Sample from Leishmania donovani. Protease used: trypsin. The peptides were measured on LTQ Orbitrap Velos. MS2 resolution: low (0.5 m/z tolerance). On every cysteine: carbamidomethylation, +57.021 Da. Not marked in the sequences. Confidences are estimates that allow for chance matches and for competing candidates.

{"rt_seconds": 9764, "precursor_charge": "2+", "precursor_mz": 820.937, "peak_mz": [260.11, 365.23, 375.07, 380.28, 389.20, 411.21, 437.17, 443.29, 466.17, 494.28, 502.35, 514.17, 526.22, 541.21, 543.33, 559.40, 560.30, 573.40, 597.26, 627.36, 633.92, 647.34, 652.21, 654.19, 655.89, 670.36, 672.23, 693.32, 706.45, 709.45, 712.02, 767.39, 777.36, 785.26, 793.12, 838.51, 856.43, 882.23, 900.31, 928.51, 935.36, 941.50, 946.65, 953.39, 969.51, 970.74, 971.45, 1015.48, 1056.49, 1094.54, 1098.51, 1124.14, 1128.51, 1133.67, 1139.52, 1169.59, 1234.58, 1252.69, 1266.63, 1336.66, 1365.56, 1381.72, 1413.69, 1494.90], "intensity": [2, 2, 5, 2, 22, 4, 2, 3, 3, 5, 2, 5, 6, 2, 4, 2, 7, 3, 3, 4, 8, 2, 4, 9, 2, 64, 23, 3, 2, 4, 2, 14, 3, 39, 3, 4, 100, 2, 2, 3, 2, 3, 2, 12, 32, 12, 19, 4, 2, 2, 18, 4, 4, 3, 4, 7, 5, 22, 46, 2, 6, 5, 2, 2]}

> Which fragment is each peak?
m/z 389.20: y3
m/z 502.35: y4
m/z 573.40: y5
m/z 670.36: y6
m/z 856.43: y7
m/z 969.51: y8
m/z 1098.51: y9
m/z 1169.59: y10
m/z 1266.63: y11
m/z 633.92: y11^2
m/z 1381.72: y12
m/z 777.36: y14^2
m/z 260.11: b3
m/z 375.07: b4
m/z 543.33: b6
m/z 672.23: b7
m/z 785.26: b8
m/z 971.45: b9
m/z 1139.52: b11
m/z 1252.69: b12
m/z 1365.56: b13
m/z 838.51: y7-H2O
m/z 654.19: b7-H2O
m/z 767.39: b8-H2O
m/z 953.39: b9-H2O
m/z 1234.58: b12-H2O

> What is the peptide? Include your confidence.
SATDPAEIWPAILEK
Assignment confidence: 0.99